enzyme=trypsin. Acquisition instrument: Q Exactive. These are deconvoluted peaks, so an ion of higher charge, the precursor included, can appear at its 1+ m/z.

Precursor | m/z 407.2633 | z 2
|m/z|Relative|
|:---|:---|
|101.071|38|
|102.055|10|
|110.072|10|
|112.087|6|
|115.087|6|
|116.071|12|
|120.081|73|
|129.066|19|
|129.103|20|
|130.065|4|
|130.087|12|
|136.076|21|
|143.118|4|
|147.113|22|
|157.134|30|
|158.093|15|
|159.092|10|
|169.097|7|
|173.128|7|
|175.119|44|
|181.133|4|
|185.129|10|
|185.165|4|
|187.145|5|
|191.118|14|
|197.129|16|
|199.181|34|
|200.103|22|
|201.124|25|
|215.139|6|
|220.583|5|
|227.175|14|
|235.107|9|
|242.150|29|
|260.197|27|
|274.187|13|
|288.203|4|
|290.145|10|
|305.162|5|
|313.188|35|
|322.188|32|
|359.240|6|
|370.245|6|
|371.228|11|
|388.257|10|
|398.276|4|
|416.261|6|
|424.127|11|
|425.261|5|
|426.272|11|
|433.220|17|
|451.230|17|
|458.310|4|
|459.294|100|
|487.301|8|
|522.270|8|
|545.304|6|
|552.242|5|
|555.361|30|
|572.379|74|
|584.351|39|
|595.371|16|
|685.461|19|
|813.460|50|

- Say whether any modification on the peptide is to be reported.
  The answer is no.

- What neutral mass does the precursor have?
  M = (m/z − 1.00728) × 2 = 812.512 Da.

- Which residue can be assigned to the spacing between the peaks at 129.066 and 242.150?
  The residue matching the gap of 113.084 is leucine or isoleucine (L/I), residue mass 113.084.

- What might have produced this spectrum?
  GALIAQIK
Estimated probability: 99%

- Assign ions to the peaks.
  {"147.113": "y1", "260.197": "y2", "388.257": "y3", "459.294": "y4", "572.379": "y5", "685.461": "y6", "129.066": "b2", "242.150": "b3", "426.272": "b5", "129.103": "y1-H2O", "130.087": "y1-NH3", "370.245": "y3-H2O", "371.228": "y3-NH3", "101.071": "a2", "398.276": "a5", "313.188": "internal-IAQ"}